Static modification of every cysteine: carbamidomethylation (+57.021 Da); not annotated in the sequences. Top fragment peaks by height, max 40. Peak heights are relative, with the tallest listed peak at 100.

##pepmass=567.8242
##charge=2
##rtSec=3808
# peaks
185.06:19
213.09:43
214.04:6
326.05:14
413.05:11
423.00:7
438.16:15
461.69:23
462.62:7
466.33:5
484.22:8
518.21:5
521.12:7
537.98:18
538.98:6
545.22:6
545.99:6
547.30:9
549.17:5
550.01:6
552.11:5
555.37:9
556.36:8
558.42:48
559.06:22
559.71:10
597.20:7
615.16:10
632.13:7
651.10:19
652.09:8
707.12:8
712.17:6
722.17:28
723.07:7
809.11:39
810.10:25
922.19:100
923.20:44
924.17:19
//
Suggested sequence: VLLSALDEFK
Reliability: 0.99
Formula: C53H87N11O16
Monoisotopic mass: 1133.6332 Da
Precursor error: +0.5 ppm
Intensity explained: 75%
Bond coverage: 7 of 9
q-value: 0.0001
Neutral mass: 1133.634 Da
Order not shown by the fragments: E8-K10
What each peak is: y8 922.19; precursor-H2O 2+ 558.42; y8 isotope 923.20; b2 213.09; y7 809.11; y6 722.17; y7 isotope 810.10; y8 2+ 461.69; a2 185.06; y5 651.10; y4 537.98; b3 326.05; b4 413.05; b5 484.22; y5 isotope 652.09; y4-NH3 521.12; y6 isotope 723.07; y3 423.00; b6 597.20; b7 712.17; y4 isotope 538.98; y9 2+ 518.21

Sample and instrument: The peptides result from digestion with trypsin. Precursor fragmentation: CID. Fragments were measured at unit resolution, so match them within 0.5 m/z.